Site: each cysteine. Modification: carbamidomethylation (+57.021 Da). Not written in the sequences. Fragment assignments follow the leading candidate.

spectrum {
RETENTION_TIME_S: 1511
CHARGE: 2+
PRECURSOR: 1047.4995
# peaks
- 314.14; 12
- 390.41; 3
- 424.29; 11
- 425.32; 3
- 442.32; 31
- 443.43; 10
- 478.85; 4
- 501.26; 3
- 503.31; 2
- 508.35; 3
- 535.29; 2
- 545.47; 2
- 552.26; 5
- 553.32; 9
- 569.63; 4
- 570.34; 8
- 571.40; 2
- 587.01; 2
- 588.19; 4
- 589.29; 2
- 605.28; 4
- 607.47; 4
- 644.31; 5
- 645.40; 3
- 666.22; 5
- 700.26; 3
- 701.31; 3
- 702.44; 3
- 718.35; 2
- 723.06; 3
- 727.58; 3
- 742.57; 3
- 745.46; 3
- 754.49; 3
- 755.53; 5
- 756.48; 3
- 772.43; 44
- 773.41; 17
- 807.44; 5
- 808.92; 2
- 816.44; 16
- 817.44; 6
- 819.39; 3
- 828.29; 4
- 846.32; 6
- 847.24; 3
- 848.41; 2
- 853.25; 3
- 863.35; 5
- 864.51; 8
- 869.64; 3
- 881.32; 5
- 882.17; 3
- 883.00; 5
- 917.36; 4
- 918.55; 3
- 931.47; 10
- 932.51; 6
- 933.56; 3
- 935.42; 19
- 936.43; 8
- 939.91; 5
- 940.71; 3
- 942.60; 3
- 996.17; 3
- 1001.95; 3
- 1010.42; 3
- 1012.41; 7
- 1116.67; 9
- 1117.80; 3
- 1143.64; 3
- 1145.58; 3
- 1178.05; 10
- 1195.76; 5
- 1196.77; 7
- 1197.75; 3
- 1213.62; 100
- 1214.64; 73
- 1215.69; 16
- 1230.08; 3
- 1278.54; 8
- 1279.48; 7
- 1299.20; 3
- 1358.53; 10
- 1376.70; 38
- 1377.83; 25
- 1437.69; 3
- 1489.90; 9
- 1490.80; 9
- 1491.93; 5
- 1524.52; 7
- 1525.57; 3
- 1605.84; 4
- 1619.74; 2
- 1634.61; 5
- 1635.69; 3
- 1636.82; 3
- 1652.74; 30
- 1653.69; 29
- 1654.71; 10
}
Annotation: 442.32 [y4], 570.34 [y5 +Q], 816.44 [y7 +FV], 931.47 [y8 +D], 1116.67 [y10 +GK], 1213.62 [y11 +P], 1376.70 [y12 +Y], 1489.90 [y13 +I], 939.91 [y16++ +NCD], 605.28 [b5], 718.35 [b6 +I], 881.32 [b7 +Y], 1278.54 [b11], 1652.74 [b14 +FVQ], 424.29 [y4-H2O], 552.26 [y5-H2O], 553.32 [y5-NH3], 588.19 [b5-NH3], 700.26 [b6-H2O], 863.35 [b7-H2O], 1145.58 [b10-H2O], 853.25 [a7], 443.43 [y4 isotope], 571.40 [y5 isotope], 817.44 [y7 isotope], 882.17 [b7 isotope], 932.51 [y8 isotope], 1117.80 [y10 isotope], 1214.64 [y11 isotope], 1279.48 [b11 isotope], 1377.83 [y12 isotope], 1490.80 [y13 isotope], 1653.69 [b14 isotope]
Top hit: SQNCDIYPGKDFVQPPTK [0.99]
Modifications: only the fixed ones
Elemental formula: C92H140N24O30S
Bond coverage: 9 of 17
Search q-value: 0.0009
Protein match: Kininogen-1 (KNG1, P01042)
Location: 245-262
Taxon: Homo sapiens
Precursor neutral mass: 2092.984 Da

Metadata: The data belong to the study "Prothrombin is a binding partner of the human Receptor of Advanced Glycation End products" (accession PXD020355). The sample derives from Homo sapiens. Conditions of this sample: material: plasma; extract: pull-down eluate, SDS-PAGE gel band, trypsin and chymotrypsin in-gel digest; fraction: gel spot 36. The protease used was trypsin. Peptides were fragmented with CID and the spectra were recorded on LTQ Orbitrap. Expect fragment mass errors of up to 0.5 m/z.